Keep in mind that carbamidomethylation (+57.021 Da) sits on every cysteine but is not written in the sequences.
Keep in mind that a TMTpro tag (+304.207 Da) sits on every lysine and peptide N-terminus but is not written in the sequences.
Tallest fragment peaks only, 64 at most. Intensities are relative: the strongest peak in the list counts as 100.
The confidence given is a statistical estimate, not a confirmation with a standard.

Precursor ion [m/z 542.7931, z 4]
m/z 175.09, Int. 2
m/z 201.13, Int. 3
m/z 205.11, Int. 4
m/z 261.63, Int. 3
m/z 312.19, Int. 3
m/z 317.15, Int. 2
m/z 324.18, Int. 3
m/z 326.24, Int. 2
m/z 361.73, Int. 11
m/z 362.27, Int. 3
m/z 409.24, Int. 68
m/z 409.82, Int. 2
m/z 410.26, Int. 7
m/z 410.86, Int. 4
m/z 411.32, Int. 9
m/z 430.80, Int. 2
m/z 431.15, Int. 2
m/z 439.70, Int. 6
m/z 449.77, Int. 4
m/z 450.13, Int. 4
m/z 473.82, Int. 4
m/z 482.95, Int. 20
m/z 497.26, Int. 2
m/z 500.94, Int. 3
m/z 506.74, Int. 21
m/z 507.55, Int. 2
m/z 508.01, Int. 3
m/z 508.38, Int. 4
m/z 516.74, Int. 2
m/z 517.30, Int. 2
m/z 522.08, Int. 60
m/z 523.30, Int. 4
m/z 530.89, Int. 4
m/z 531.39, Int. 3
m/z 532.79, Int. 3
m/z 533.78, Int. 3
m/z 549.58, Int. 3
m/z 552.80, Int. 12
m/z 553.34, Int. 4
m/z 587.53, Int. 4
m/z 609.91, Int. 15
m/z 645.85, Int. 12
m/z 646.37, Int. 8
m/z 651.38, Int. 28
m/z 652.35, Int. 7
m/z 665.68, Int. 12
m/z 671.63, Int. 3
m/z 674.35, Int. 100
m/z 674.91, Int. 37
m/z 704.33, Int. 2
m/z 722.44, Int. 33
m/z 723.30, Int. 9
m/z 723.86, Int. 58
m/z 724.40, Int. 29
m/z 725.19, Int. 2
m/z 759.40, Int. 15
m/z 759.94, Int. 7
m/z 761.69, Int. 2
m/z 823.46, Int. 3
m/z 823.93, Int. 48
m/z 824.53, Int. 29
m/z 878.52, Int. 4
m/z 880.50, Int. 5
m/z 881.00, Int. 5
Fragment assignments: 175.09 y1; 312.19 y2; 409.24 y3; 522.08 y4; 651.38 y5; 722.44 y6; 361.73 y6^2; 411.32 y7^2; 878.52 y8; 532.79 y9^2; 552.80 b8^2; 645.85 b9^2; 674.35 b10^2; 723.86 b11^2; 823.93 b13^2; 880.50 b14^2; 665.68 b16^3 or b10-H2O^2; 759.40 b12^2 or b4-NH3; 652.35 y5 13C; 723.30 y6 13C
Likeliest peptide: ARDEVASAWGVAELPHR (0.99)
Theoretical neutral mass: 2167.1459 Da | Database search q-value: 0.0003 | From protein: NADH-quinone oxidoreductase (KY5_4713, A0A291QDF5) | Location: 550-566 | Taxon: Streptomyces formicae

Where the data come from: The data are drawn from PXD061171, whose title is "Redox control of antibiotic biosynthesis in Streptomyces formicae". Sample organism: Streptomyces formicae. Conditions of this sample: material: whole-cell biomass; medium: SFM agar; time: 5 days growth. Digestion was done with trypsin. The fragmentation method was CID, and the measurements were made on Orbitrap Eclipse. Expect fragment mass errors of up to 0.5 m/z.